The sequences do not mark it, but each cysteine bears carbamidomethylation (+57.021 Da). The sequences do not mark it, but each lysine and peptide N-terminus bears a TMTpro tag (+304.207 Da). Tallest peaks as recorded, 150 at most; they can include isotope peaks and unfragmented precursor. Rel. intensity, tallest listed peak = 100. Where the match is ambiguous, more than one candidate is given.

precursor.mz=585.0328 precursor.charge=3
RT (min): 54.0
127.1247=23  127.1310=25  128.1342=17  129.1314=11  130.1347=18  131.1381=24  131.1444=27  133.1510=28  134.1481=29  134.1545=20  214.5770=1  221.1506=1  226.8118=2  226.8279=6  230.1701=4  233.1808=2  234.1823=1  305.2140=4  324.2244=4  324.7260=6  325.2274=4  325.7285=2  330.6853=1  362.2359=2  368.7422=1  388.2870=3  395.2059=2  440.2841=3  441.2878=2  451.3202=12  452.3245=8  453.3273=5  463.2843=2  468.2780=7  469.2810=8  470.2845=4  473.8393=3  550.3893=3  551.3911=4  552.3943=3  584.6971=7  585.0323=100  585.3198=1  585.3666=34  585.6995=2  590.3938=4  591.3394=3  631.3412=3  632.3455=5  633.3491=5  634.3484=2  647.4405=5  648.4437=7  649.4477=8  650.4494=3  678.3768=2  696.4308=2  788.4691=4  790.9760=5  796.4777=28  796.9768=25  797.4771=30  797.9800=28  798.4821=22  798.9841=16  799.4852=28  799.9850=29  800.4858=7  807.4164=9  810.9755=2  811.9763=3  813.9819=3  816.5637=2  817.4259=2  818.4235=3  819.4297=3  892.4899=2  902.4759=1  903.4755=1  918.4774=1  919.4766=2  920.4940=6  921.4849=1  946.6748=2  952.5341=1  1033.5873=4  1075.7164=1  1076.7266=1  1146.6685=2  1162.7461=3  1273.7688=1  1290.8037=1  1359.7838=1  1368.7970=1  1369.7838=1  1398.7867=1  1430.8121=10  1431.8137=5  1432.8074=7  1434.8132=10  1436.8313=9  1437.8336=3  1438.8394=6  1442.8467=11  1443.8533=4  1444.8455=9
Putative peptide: GTQSELLIKR
Certainty: strong
Modified residues: only the fixed ones; Molecular formula: C65[13C]14H139N17[15N]4O22; Monoisotopic mass: 1752.0755 Da; Precursor mass error: +0.6 ppm; Matched intensity: 47%; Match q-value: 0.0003; Protein match: Adenylate kinase (adk, P61115); Order not fixed by the main ion series: K9-R10
Ions assigned: 585.0323 (precursor+++), 585.3666 (precursor+++ isotope), 134.1481 (tag reporter), 133.1510 (tag reporter), 131.1444 (tag reporter), 127.1310 (tag reporter), 131.1381 (tag reporter), 127.1247 (tag reporter), 134.1545 (tag reporter), 130.1347 (tag reporter), 128.1342 (tag reporter), 129.1314 (tag reporter), 807.4164 (b5), 920.4940 (b6), 305.2140 (intact tag), 1033.5873 (b7), 590.3938 (y2-NH3), 473.8393 (y5++), 591.3394 (b3), 1162.7461 (y7), 696.4308 (y9++), 678.3768 (b4), 463.2843 (b2), 585.6995 (precursor+++ 2nd isotope), 816.5637 (y4-NH3), 362.2359 (b1), 1146.6685 (b8), 946.6748 (y5), 1290.8037 (y8), 903.4755 (b6-NH3), 1075.7164 (y6), 1273.7688 (y8-NH3), 1076.7266 (y6 isotope)

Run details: Sample origin: Bdellovibrio bacteriovorus HD100. The sample: strain: HD100 and K-12 MG1655; material: cell pellet; genotype: wild type; medium: Ca/HEPES buffer. For digestion, trypsin was used. Acquired on Orbitrap Fusion Lumos.